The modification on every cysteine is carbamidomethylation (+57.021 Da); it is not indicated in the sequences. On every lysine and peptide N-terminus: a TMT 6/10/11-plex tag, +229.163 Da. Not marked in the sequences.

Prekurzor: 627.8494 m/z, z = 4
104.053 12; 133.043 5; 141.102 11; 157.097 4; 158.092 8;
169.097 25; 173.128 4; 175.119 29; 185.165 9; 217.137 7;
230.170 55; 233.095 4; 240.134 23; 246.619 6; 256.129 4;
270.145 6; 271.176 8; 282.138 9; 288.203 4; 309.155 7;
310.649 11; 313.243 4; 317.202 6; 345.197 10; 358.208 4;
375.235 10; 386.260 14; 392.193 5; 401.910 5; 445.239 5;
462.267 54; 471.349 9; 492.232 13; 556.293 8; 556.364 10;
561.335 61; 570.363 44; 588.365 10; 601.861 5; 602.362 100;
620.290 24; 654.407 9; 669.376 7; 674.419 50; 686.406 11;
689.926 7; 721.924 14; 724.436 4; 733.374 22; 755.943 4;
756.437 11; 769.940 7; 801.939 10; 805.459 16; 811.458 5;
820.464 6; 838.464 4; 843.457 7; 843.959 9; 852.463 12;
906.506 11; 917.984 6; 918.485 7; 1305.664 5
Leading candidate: DM(+15.99)AGLLKPAACTMLVSSLR
ID confidence: very strong
Other contenders: nothing close
Modifications: oxidation on M2 | Chemical formula: C102[13C]8H192N26[15N]2O31S3 | Matched intensity: 75% | Bonds covered: 15 of 18 | Observed mass: 2507.368 Da | Stretches of unproven order: A3-G4, L6-K7, P8-A9
Assignments: M immonium = 104.053, C(cam) immonium = 133.043, PA-CO internal = 141.102, y1-NH3 = 158.092, PA internal = 169.097, y1 = 175.119, cleaved tag = 230.170, TM internal = 233.095, PAA internal = 240.134, y2-NH3 = 271.176, y2 = 288.203, a1 = 317.202, b1 = 345.197, y3-NH3 = 358.208, y3 = 375.235, y4-NH3 = 445.239, y4 = 462.267, LK internal = 471.349, b2 = 492.232, b4-CH4SO = 556.293, y5 = 561.335, b7^2 = 602.362, b4 = 620.290, b5-CH4SO = 669.376, y6 = 674.419, b9^2 = 686.406, b10^2 = 721.924, b5 = 733.374, b11^2 = 801.939, y7 = 805.459, b12-H2O^2 = 843.457, b12-NH3^2 = 843.959, b12^2 = 852.463, y8 = 906.506, b13^2 = 917.984, b13^2 isotope = 918.485, y12 = 1305.664

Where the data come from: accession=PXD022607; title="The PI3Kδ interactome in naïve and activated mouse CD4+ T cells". organism=Mus musculus. Sample details: material: CD4+ T cell blasts; extract: streptavidin affinity purification; mixed: p110δ-AviTag vs control pull-down, unstimulated vs TCR-stimulated. The peptides come from proteins digested with trypsin. Note that the data were acquired on Q Exactive Plus with HCD fragmentation.